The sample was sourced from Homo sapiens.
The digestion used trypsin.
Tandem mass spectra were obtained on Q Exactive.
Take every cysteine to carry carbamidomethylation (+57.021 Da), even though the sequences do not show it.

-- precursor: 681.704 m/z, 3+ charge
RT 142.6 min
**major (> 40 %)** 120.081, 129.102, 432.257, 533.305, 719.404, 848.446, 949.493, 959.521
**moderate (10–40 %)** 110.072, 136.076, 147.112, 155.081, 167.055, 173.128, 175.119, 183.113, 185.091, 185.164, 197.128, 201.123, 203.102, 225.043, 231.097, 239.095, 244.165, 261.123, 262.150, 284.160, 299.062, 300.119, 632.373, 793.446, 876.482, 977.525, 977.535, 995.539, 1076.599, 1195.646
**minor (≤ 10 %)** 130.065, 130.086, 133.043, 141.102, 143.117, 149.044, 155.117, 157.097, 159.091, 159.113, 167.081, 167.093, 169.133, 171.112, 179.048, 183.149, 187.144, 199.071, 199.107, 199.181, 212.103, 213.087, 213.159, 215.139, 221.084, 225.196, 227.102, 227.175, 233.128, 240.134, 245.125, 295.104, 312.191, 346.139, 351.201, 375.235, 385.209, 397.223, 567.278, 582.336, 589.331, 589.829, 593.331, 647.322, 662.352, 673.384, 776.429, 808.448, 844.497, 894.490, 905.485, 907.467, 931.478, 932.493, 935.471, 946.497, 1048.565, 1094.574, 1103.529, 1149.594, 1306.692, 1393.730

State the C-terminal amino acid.
Arginine [R].

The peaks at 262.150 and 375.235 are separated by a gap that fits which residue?
The gap equals 113.085 and corresponds to leucine or isoleucine (L/I), which has a residue mass of 113.084.

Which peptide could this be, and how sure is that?
1) SPGPVEILTTVTESVTGISR 0.99

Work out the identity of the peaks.
533.31: y5
949.49: y9
719.40: y7
432.26: y4
848.45: y8
977.54: b10-18
793.45: b8
632.37: y6
876.48: b9-18
173.13: internal TV-28
1076.60: b11-18
175.12: y1
201.12: internal TV
185.09: b2
995.54: b10
262.15: y2
231.10: internal TE
1195.65: b12
203.10: internal TT
197.13: internal PV
155.08: internal PG
183.11: internal TV-18
351.20: y7-18^2
157.10: a2
567.28: b6
169.13: internal PV-28
375.24: y3
215.14: internal LT
167.08: b2-18
894.49: b9
1048.57: y10
187.14: internal LT-28
171.11: internal GI
1306.69: b13-18
662.35: b7-18
245.13: y2-17
143.12: internal GI-28
213.09: internal TE-18
1393.73: b14-18
199.18: internal IL-28
931.48: y9-18
593.33: internal PGPVEI
227.18: internal IL

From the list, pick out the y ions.
y1, y2, y3, y4, y5, y6, y7, y8, y9 and y10.

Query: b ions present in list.
b2, b6, b8, b9, b10 and b12.